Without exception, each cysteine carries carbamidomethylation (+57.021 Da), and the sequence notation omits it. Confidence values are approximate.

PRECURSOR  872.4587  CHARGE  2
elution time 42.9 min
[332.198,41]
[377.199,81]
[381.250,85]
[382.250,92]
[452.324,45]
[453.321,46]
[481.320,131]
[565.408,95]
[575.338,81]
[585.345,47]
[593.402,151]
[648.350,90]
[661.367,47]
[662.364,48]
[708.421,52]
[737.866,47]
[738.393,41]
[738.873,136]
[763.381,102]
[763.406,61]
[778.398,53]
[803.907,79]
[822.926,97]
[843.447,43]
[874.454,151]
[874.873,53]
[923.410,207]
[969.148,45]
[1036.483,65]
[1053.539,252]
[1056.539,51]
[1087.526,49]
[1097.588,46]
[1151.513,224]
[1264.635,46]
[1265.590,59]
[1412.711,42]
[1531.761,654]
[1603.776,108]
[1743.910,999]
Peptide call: VLGPILDLCDGVM[+15.9949]VAR, secure
Modified residues: oxidation on M13
Elemental formula: C75H130N20O23S2
Bond coverage: 8 of 15
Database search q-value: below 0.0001
Protein: Pyruvate kinase (CCNA_02130, A0A0H3C915)
Organism: Caulobacter vibrioides
Precursor neutral mass: 1742.903 Da
Fragment matches: 381.250 = internal LGPI; 565.408 = a6+; 593.402 = b6+; 648.350 = y6+; 708.421 = b7+; 737.866 = y13++; 763.381 = y7+; 822.926 = y15++; 923.410 = y8+; 1036.483 = y9+; 1087.526 = y10-CH4SO+; 1151.513 = y10+; 1531.761 = y14+; 1743.910 = p+
Looks chimeric with: AFISGGGVSDIYVVMAR/2 at m/z 871.45, with 332.198 = b3+; 377.199 = y3+; 738.393 = y6+; 1053.539 = y9+

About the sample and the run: Origin (species): Caulobacter vibrioides NA1000. Recorded for this sample: strain: NA1000; material: whole cells. Peptides were generated by digestion with trypsin. Acquisition was done on timsTOF Pro.